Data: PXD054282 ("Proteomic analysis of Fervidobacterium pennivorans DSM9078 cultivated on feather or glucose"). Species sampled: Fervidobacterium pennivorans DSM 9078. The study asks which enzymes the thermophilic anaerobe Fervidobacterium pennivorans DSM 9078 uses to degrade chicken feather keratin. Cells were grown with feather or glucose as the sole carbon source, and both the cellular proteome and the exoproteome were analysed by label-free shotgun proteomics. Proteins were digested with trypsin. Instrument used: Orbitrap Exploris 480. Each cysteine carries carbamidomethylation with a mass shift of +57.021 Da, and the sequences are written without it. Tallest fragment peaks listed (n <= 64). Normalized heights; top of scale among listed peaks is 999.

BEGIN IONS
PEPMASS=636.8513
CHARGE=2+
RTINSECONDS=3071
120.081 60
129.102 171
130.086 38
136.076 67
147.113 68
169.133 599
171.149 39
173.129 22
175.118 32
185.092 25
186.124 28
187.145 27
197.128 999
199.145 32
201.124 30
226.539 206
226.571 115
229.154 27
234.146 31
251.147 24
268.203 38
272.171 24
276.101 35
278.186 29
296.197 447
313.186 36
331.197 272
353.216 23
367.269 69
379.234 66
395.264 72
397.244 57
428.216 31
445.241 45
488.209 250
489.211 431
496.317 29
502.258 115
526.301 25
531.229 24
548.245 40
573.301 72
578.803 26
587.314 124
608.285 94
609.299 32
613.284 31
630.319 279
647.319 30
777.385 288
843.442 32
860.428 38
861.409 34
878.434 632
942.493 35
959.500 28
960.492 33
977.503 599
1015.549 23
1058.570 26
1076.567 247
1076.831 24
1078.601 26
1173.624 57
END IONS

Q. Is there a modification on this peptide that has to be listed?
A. No, none to report.

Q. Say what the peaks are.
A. 120.08: immonium F; 129.10: y1-18; 130.09: y1-17; 147.11: y1; 169.13: a2; 171.15: internal VV-28; 173.13: internal VT-28; 185.09: internal PS; 197.13: b2; 199.15: internal VV; 201.12: internal VT; 234.15: y2; 268.20: a3; 278.19: b3-18; 296.20: b3; 313.19: y3-18; 331.20: y3; 367.27: a4; 395.26: b4; 397.24: internal PVVT; 428.22: y4-17; 445.24: y4; 496.32: b5; 502.26: y5; 573.30: y6; 578.80: y12-17^2; 587.31: y12^2; 630.32: y7; 777.39: y8; 860.43: y9-18; 861.41: y9-17; 878.43: y9; 942.49: b10; 959.50: y10-18; 977.50: y10; 1058.57: y11-18; 1076.57: y11; 1173.62: y12

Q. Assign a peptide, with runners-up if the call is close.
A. VPVVTFGAGNPSK (confidence 0.99)

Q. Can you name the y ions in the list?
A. y1, y2, y3, y4, y5, y6, y7, y8, y9, y10, y11 and y12.

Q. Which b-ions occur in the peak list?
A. b2, b3, b4, b5 and b10.